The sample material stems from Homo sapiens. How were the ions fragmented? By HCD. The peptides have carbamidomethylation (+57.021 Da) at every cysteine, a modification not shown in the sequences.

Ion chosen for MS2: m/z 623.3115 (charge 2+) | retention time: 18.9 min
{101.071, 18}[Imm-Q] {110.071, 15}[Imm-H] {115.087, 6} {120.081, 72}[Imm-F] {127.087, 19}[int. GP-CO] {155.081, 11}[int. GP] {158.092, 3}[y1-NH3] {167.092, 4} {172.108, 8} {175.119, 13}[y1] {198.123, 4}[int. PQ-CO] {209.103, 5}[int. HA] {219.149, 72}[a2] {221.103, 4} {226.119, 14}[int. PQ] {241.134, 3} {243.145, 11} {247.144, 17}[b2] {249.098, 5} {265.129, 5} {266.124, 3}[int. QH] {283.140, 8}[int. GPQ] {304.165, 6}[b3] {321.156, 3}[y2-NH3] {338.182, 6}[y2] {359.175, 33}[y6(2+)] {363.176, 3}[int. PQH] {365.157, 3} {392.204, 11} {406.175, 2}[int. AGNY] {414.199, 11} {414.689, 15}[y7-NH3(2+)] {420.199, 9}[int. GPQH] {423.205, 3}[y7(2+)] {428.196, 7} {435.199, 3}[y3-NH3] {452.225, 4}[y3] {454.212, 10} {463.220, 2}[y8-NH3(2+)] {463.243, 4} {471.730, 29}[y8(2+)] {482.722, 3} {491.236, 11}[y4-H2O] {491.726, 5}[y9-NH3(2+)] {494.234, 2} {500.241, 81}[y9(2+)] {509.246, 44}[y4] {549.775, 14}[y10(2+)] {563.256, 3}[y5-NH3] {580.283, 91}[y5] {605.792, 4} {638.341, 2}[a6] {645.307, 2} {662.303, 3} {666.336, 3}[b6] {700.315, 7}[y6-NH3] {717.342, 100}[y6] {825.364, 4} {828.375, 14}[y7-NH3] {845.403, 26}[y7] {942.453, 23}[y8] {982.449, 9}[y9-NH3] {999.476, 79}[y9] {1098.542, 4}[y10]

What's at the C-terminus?
The residue is arginine (R).

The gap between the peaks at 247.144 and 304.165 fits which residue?
Observed difference: 57.021. Matching residue: glycine (G). Residue mass: 57.021.

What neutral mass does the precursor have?
Result 1244.608 Da; calc: (m/z − 1.00728) × 2.

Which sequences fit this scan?
FVGPQHAGNYR
Confidence in the match: 0.99